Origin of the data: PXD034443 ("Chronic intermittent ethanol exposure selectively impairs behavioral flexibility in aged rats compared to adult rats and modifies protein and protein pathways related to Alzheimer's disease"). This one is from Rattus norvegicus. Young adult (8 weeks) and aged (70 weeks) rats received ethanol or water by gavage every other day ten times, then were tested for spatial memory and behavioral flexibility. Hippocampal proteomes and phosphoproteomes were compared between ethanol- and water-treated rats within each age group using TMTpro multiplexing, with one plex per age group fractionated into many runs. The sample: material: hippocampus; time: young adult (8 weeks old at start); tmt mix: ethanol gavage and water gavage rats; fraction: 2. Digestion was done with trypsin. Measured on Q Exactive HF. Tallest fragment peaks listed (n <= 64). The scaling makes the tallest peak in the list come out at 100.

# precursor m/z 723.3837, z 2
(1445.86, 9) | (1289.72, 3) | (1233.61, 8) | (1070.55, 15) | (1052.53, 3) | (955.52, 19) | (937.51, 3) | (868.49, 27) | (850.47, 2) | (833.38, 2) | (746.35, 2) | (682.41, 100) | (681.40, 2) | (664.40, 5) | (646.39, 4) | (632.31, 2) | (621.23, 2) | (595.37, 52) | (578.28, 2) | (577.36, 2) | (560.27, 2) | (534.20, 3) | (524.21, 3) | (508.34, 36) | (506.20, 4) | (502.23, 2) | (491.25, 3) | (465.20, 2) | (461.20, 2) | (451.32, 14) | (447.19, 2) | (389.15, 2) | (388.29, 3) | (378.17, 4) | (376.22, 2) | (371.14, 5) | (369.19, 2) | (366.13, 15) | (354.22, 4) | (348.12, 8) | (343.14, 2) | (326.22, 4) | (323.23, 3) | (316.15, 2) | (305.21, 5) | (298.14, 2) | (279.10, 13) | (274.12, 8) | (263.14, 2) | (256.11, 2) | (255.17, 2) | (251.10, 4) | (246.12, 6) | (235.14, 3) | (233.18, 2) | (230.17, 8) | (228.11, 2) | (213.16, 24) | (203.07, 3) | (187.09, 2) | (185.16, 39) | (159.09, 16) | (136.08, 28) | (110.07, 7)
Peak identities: 682.41 y4+; 595.37 y3+; 185.16 a2+; 508.34 y2+; 136.08 Y immonium; 868.49 y5+; 213.16 b2+; 955.52 y6+; 159.09 W immonium; 366.13 YDS internal; 1070.55 y7+; 451.32 y1+; 279.10 YD internal; 1233.61 y8+; 348.12 YDS-H2O internal; 274.12 SW internal; 246.12 SW-CO internal; 664.40 y4-H2O+; 305.21 intact tag; 371.14 DSW-H2O internal; 378.17 VYD internal; 251.10 YD-CO internal; 491.25 b4+; 203.07 DS internal; 235.14 VY-CO internal; 1052.53 y7-H2O+; 937.51 y6-H2O+; 389.15 DSW internal; 578.28 b5+; 263.14 VY internal; 256.11 SW-H2O internal; 465.20 VYDS internal; 376.22 b3+; 746.35 b6-H2O+; 577.36 y3-H2O+; 850.47 y5-H2O+; 833.38 b7-H2O+; 560.27 b5-H2O+
Sequence: LVYDSWSSGK(+304.21) (near certain, 99%)
Mass error: +0.4 ppm
Cleavages seen: 8 of 9
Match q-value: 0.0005
From protein: Ketimine reductase mu-crystallin (Crym, Q9QYU4)